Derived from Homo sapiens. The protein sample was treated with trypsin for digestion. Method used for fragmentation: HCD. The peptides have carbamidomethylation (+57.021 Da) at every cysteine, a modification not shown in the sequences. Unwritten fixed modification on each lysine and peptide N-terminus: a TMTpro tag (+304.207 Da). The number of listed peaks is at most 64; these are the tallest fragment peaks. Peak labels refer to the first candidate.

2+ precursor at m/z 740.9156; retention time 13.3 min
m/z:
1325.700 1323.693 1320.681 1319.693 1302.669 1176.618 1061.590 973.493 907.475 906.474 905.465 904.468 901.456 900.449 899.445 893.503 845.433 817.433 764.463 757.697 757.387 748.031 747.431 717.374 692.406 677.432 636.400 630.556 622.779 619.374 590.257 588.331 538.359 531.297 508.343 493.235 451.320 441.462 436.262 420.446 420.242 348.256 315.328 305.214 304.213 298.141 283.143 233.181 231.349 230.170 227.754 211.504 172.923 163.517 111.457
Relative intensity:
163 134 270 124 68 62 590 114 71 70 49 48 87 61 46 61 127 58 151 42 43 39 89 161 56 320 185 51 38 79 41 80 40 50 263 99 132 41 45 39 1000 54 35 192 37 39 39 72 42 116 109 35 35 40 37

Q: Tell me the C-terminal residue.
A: Lysine, K.

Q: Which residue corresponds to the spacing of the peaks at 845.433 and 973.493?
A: Difference 128.060, in line with glutamine (Q) (residue mass 128.059).

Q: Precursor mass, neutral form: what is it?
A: 1479.817 Da, where the mass equals 2 times (m/z − 1.00728).

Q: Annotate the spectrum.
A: {"451.320": "y1 +K", "508.343": "y2 +G", "636.400": "y3 +Q", "764.463": "y4 +Q", "893.503": "y5 +E", "1061.590": "y7 +PA", "531.297": "y7²⁺", "420.242": "b1 +D", "588.331": "b3 +PA", "717.374": "b4 +E", "845.433": "b5 +Q", "973.493": "b6 +Q", "619.374": "y3-NH3", "747.431": "y4-NH3", "817.433": "a5", "298.141": "internal-PAE", "305.214": "whole tag"}

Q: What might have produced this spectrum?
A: DPAEQQGK
Assignment confidence: 99%
Also possible: nothing close

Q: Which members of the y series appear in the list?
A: y1, y2, y3, y4, y5 and y7.